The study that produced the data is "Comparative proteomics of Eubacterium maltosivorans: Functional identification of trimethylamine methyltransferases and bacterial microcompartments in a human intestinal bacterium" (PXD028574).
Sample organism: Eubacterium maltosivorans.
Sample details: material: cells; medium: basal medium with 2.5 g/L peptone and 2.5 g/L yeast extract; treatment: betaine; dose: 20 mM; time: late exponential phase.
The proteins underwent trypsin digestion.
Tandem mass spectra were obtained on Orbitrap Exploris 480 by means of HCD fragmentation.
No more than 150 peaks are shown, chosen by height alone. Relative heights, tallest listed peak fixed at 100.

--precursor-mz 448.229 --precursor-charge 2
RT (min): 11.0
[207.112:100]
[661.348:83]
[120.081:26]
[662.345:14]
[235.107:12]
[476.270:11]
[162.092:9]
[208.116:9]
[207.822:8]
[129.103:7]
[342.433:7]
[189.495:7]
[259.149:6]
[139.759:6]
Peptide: SFGQSLEK - 0.90
Intensity explained: 86%
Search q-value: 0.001
Species: Eubacterium maltosivorans
Measured neutral mass: 894.443 Da
Interpreted peaks:
y4+ 476.270
y6+ 661.348
b2+ 235.107
y1-H2O+ 129.103
a2+ 207.112
imm F 120.081
a2+ iso1 208.116
y6+ iso1 662.345